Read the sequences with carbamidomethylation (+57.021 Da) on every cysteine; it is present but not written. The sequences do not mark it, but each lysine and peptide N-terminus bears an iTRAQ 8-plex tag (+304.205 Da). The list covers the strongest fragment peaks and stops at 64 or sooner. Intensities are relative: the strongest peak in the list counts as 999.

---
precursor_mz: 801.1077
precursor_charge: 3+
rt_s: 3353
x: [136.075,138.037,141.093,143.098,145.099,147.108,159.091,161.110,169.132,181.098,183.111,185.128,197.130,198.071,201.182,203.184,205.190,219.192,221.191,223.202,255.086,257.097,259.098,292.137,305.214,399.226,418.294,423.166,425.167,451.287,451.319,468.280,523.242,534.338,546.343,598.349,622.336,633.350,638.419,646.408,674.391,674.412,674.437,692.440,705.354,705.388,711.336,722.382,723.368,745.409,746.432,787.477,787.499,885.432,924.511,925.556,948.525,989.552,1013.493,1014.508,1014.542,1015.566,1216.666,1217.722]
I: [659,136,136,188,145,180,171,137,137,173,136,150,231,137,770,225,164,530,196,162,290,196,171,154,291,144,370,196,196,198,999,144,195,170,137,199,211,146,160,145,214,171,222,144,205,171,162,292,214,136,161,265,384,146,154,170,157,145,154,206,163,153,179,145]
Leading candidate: LQQLIDSNPVMLFM[Oxidation]K
Confidence in the match: 99%
Modifications: oxidation on M14; Calculated mass: 2400.3370 Da; Explained intensity: 22%; Bond coverage: 8 of 14; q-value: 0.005
Marked peaks: 305.21: tag ion | 418.29: b1 | 451.32: y1 | 598.35: y2 | 646.41: a3 | 674.41: b3 | 745.41: y3 | 787.50: b4 | 989.55: y5 | 1216.67: b8

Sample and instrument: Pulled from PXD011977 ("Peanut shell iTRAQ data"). The sample was taken from Arachis hypogaea. Recorded for this sample: run type: fraction series; material: shell; extract: high-pH reversed-phase peptide fraction; itraq channels: mixed treatment conditions. The digestion used trypsin. Instrument | TripleTOF 5600.